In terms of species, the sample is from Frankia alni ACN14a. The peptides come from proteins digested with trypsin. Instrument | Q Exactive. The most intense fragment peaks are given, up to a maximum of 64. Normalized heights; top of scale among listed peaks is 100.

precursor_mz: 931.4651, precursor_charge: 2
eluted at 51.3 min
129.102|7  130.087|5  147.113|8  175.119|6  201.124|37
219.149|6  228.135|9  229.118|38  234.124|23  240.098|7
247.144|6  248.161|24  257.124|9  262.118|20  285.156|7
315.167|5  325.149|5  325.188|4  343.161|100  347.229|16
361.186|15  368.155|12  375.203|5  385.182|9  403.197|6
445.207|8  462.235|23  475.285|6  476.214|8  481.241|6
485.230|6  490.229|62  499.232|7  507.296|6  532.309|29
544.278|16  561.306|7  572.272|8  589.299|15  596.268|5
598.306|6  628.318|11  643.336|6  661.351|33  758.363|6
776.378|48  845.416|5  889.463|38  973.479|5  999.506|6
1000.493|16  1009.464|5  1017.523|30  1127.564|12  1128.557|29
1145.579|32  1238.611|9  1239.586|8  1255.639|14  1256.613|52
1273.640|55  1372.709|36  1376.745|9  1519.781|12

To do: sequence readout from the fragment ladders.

For precursor m/z 931.4651 and charge 2+: neutral mass 1860.916 Da.

y ladder, read from the C-terminal end, beginning with water plus a proton (19.018):
y1 147.113: +128.095 = K
y2 248.161: +101.048 = T
y3 347.229: +99.068 = V
y4 475.285: +128.056 = Q
y5 532.309: +57.024 = G
y6 661.351: +129.042 = E
y7 776.378: +115.027 = D
y8 889.463: +113.085 = L/I
y9 1017.523: +128.060 = Q
y10 1145.579: +128.056 = Q
y11 1273.640: +128.061 = Q
y12 1372.709: +99.069 = V
y13 1519.781: +147.072 = F
What is left from the last y ion to MH+: 342.14 = an unresolved gap

Stepping through the b ions from the N-terminus, beginning from a proton (1.007):
b2 229.118: +228.111 = a gap that could be D + L/I, or E + V, or M + P
b3 343.161: +114.043 = N
b4 490.229: +147.068 = F
b5 589.299: +99.070 = V
b7 845.416: +256.117 = perhaps Q + Q
b8 973.479: +128.063 = Q

Partial sequence: <228.111>NFVQQQLDEGQVTK. L = Leu or Ile.

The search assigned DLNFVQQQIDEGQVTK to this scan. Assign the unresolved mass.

228.111 Da is DL, whose residues add up to 228.111.
Its calculated mass is 1860.922 Da, and the precursor gives 1860.916.

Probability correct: 99%
Assigned peaks:
m/z 147.113: y1
m/z 248.161: y2
m/z 347.229: y3
m/z 475.285: y4
m/z 532.309: y5
m/z 661.351: y6
m/z 776.378: y7
m/z 889.463: y8
m/z 1017.523: y9
m/z 1145.579: y10
m/z 1273.640: y11
m/z 1372.709: y12
m/z 1519.781: y13
m/z 229.118: b2
m/z 343.161: b3
m/z 490.229: b4
m/z 589.299: b5
m/z 845.416: b7
m/z 973.479: b8
m/z 129.102: y1-H2O
m/z 130.087: y1-NH3
m/z 643.336: y6-H2O
m/z 758.363: y7-H2O
m/z 999.506: y9-H2O
m/z 1000.493: y9-NH3
m/z 1127.564: y10-H2O
m/z 1128.557: y10-NH3
m/z 1255.639: y11-H2O
m/z 1256.613: y11-NH3
m/z 628.318: y11-H2O++
m/z 325.149: b3-H2O
m/z 572.272: b5-NH3
m/z 201.124: a2
m/z 315.167: a3
m/z 462.235: a4
m/z 561.306: a5
m/z 219.149: int(FV-CO)
m/z 228.135: int(LN)
m/z 234.124: int(NF-CO)
m/z 247.144: int(FV)
m/z 257.124: int(QQ)
m/z 262.118: int(NF)
m/z 285.156: int(GQV)
m/z 361.186: int(NFV)
m/z 375.203: int(LNF)
m/z 385.182: int(QQQ)